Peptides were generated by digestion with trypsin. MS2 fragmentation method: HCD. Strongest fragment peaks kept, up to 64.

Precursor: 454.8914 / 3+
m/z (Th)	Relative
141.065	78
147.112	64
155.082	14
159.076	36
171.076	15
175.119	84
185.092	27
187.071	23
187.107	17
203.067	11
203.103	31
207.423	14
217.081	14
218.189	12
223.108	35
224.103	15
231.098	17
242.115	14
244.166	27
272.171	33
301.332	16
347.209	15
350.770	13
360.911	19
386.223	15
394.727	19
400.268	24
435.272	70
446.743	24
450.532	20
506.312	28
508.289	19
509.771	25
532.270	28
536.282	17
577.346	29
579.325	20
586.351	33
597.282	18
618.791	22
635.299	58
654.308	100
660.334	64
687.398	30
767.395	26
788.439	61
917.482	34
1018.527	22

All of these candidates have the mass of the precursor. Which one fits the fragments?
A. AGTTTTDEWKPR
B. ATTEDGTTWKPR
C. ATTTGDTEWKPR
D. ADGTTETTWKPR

Result: D, ADGTTETTWKPR.

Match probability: 0.99
Peak identities:
a2 159.076
y1 175.119
b2 187.071
y2 272.171
y6^2 394.727
y3 400.268
y8^2 509.771
y4 586.351
y5 687.398
y6 788.439
y7 917.482
y8 1018.527